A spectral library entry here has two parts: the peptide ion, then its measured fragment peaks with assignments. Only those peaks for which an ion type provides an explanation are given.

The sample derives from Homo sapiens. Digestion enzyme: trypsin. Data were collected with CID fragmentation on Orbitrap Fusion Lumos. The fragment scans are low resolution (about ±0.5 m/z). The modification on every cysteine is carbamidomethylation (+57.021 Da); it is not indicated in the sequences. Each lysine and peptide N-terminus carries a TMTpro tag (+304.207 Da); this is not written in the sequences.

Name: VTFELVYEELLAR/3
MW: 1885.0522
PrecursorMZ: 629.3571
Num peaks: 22
246.2 30 y2+
359.2 21 y3+
360.2 5 y3+ isotope
447.3 5 y7++
472.3 7 y4+
496.9 2 y8++
579.3 10 b7++
601.4 8 y5+
602.2 2 y5+ isotope
643.3 2 b8++
707.9 10 b9++
730.4 9 y6+
764.9 60 b10++
781.5 6 b4+
782.4 4 b4+ isotope
821.4 100 b11++
857.0 31 b12++
875.4 2 y7-H2O+
893.5 19 y7+
894.5 24 b5+
895.5 11 b5+ isotope
993.6 9 b6+
Conf.: very high, 99%